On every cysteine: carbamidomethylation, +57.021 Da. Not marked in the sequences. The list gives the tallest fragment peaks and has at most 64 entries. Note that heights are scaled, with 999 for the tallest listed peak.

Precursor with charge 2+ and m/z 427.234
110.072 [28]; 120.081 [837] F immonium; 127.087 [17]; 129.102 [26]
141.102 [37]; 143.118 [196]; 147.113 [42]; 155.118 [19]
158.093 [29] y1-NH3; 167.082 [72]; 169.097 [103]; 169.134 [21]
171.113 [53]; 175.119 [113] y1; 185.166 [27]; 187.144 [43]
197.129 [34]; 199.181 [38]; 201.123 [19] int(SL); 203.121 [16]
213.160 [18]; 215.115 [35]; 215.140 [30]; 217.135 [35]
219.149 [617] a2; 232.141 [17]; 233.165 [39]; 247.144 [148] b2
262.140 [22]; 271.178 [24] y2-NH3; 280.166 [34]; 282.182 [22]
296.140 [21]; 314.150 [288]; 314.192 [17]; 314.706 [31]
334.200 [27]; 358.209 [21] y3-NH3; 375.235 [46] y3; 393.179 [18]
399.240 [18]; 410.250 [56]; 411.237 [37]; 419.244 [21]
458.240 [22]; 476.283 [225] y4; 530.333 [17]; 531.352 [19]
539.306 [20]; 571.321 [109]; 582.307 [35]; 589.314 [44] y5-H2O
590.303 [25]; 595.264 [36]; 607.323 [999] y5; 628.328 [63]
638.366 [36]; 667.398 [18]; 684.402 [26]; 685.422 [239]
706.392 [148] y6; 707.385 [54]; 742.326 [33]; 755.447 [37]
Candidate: FVMTSLR
Estimated probability: 0.99
Mods: none
Chemical formula: C38H64N10O10S
Theoretical neutral mass: 852.4528 Da
Intensity explained: 58%
Bond coverage: 5 of 6
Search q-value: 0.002
Source protein: Tricarboxylate transport protein, mitochondrial (Slc25a1, Q8JZU2)
Location: 200-206
Measured neutral mass: 852.453 Da
Specificity: one end was not made by the enzyme
Stretches of unproven order: S5-L6

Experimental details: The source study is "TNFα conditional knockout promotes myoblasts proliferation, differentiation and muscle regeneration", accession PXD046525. Sample species: Mus musculus. The sample: material: primary myoblasts; genotype: floxed control (Tnf flox); time: 2 days differentiation; extract: cytoplasmic protein fraction. The digest was prepared with trypsin. Peptides were fragmented with HCD and the spectra were recorded on Orbitrap Exploris 480.